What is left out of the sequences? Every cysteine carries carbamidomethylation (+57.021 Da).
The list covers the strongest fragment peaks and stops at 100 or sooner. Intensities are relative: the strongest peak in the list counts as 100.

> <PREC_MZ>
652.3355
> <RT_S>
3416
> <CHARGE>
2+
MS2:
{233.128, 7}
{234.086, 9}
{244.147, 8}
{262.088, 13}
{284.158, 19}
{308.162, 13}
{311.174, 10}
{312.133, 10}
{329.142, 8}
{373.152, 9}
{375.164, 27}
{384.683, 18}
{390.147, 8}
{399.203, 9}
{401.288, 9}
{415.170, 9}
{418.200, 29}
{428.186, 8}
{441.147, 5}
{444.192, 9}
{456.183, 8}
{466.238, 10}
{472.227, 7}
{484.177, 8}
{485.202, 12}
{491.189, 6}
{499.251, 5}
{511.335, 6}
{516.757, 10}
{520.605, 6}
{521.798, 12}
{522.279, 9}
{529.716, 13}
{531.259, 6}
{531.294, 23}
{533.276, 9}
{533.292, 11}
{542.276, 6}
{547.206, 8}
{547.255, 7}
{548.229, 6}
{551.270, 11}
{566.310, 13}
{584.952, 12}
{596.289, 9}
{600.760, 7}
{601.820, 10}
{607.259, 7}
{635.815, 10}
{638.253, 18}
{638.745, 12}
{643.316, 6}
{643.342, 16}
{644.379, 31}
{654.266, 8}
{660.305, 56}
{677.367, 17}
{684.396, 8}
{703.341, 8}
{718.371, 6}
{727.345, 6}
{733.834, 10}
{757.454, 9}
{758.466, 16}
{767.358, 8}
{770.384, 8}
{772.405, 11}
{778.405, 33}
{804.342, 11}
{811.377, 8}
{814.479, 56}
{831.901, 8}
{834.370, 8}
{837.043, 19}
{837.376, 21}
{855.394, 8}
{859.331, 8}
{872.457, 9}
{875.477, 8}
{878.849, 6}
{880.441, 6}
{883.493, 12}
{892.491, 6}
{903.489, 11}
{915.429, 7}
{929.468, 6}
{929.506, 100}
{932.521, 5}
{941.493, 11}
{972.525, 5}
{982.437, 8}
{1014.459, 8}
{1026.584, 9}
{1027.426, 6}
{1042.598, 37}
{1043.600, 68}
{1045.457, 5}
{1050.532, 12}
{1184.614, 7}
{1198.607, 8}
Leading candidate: TCLN[Deamidated]GLLIQDR
Probability: 99%
Modified residues: deamidation on N4; Theoretical neutral mass: 1302.6602 Da; Error: -2.9 ppm; Matched intensity: 33%; Bonds covered: 8 of 10; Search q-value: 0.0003; From protein: Bifunctional purine biosynthesis protein PurH (purH, A0A1M5GMY3); Organism: Flavobacterium johnsoniae; Observed mass: 1302.656 Da; Order taken from the database: Q9-R11
Marked peaks: 234.086 [a2], 262.088 [b2], 375.164 [b3], 418.200 [y3], 521.798 [y9²⁺], 531.294 [y4], 601.820 [y10²⁺], 643.342 [precursor-H2O²⁺], 644.379 [y5], 660.305 [b6], 757.454 [y6], 814.479 [y7], 929.506 [y8], 1042.598 [y9], 1184.614 [y10-H2O]

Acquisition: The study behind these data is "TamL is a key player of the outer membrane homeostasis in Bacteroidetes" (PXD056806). The origin of the sample is Flavobacterium johnsoniae. The sample: medium: CYE medium. Cleaved with trypsin. Recorded on timsTOF Pro.